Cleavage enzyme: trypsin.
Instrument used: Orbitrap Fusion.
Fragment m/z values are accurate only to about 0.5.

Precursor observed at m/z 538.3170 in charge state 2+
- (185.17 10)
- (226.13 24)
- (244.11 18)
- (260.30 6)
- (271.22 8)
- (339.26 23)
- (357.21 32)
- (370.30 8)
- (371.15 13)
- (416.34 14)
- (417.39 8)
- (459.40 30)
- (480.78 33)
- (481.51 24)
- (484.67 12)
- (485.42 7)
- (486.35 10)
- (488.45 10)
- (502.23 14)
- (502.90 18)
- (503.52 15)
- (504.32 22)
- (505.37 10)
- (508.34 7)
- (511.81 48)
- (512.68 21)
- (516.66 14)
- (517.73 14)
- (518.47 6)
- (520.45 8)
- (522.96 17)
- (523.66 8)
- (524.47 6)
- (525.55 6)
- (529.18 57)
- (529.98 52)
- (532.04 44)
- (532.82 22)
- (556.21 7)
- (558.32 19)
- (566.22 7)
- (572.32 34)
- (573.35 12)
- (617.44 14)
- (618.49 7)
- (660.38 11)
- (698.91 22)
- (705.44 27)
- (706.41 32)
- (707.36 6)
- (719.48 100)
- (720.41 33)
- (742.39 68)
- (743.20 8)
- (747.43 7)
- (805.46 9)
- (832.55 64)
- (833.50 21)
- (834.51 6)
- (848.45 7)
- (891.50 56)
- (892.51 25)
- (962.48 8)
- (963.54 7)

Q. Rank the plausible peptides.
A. DKIFGVLQR
How sure: 99%

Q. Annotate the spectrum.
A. y3 = 416.34, y5 = 572.32, y6 = 719.48, y7 = 832.55, y8++ = 480.78, b2 = 244.11, b3 = 357.21, b4 = 504.32, b6 = 660.38, b2-H2O = 226.13, b3-H2O = 339.26, b4-H2O = 486.35, prec-H2O++ = 529.18, b4 isotope = 505.37, y5 isotope = 573.35, y6 isotope = 720.41, y7 isotope = 833.50

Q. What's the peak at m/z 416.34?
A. The ion observed at m/z 416.34 is y3. It represents the last 3 residues (LQR), charge 1+.

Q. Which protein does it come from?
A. PTS glucose transporter subunit IIA (B2M23_10370, A0AAC9W2Q2), residues 3 to 11 (other genes whose proteins hold it: 2).